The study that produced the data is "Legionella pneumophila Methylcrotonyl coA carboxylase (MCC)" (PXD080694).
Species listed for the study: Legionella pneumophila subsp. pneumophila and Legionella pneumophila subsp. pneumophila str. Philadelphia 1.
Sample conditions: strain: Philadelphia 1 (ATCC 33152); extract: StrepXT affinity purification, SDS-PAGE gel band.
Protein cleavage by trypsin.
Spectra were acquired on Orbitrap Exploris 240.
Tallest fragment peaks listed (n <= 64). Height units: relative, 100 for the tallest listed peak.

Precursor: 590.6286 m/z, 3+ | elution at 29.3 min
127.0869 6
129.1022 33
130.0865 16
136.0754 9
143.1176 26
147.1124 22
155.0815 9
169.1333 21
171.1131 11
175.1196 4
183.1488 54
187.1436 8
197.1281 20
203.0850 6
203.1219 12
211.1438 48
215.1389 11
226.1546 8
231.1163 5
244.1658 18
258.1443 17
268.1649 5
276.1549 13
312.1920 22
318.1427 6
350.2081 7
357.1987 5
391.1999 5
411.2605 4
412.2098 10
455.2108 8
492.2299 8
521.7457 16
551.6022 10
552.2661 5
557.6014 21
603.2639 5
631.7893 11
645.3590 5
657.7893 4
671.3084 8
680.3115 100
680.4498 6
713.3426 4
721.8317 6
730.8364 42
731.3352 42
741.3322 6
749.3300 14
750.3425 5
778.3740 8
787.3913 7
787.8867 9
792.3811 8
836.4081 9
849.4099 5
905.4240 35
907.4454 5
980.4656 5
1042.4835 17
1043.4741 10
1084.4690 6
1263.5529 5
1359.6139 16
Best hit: VPLTPGYHGVEQSEEK - high, 99%
Modifications: none; Chemical formula: C78H120N20O27; Calculated monoisotopic mass: 1768.8632 Da; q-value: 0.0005; Organism: Legionella pneumophila; Residues whose order the peaks leave open: G6-Y7, G9-V10, E11-Q12, S13-E14
Peak assignments:
m/z 680.3115: y12++
m/z 183.1488: internal PL-CO
m/z 211.1438: internal PL
m/z 731.3352: y13++ 13C
m/z 730.8364: y13++
m/z 905.4240: y8
m/z 129.1022: y1-H2O
m/z 147.1124: y1
m/z 312.1920: internal PLT
m/z 169.1333: a2
m/z 557.6014: y15+++
m/z 197.1281: b2
m/z 258.1443: y2-H2O
m/z 1042.4835: y9
m/z 130.0865: y1-NH3
m/z 521.7457: y9++
m/z 1359.6139: y12
m/z 749.3300: y6
m/z 276.1549: y2
m/z 631.7893: y11++
m/z 215.1389: internal LT
m/z 136.0754: Y immonium
m/z 155.0815: internal PG
m/z 492.2299: y4
m/z 671.3084: y12-H2O++
m/z 778.3740: y14-H2O++
m/z 187.1436: internal LT-CO
m/z 127.0869: internal PG-CO
m/z 721.8317: y13-H2O++
m/z 318.1427: internal PGY
m/z 411.2605: b4